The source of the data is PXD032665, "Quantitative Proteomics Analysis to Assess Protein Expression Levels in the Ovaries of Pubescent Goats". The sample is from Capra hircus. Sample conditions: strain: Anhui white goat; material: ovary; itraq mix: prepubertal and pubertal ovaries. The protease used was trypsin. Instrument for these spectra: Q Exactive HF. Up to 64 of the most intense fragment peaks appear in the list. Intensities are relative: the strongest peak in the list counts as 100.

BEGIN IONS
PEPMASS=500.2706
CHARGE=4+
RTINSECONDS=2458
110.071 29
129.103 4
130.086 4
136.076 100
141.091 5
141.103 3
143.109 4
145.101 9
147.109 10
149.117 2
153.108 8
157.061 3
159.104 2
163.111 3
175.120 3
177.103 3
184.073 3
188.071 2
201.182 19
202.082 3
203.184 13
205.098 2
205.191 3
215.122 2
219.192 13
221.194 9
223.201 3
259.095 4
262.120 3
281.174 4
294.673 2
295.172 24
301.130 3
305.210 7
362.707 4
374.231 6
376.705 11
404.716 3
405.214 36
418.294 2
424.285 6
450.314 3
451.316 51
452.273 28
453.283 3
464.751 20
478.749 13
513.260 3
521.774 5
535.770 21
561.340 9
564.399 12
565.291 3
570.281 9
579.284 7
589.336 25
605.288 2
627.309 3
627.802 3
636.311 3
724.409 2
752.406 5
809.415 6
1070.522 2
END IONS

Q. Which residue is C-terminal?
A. Lysine, K.

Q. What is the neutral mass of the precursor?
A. The m/z less the proton mass (1.00728), all multiplied by 4, is 1997.053 Da.

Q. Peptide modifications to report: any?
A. Yes, the peptide bears an iTRAQ 8-plex tag on the N-terminus and an iTRAQ 8-plex tag on K11.

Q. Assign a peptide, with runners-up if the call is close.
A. (+304.21)-FHYGFNSNYLK(+304.21)
Confidence in the match: almost certain, 99%

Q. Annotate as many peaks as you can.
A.
136.076 imm Y
451.316 y1
405.214 b4 2+
110.071 imm H
452.273 b1
589.336 b2
295.172 b2 2+
535.770 b6 2+
478.749 b5 2+
564.399 y2
376.705 b3 2+
570.281 b7-H2O 2+
561.340 a2
579.284 b7 2+
305.210 tag ion
424.285 a1
809.415 b4
752.406 b3
301.130 HY internal
636.311 b8 2+
202.082 NS internal
627.309 b8-H2O 2+
1070.522 b6
724.409 a3

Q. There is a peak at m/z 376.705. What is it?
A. The peak at m/z 376.705 belongs to b3 2+, i.e. the first 3 residues (FHY), charge 2+.

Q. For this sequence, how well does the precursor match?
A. Error -4.4 ppm vs. calculated m/z 500.2728.

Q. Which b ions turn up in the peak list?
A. b1, b2, b3, b4, b5, b6, b7 and b8.

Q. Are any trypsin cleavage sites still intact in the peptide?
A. None were missed.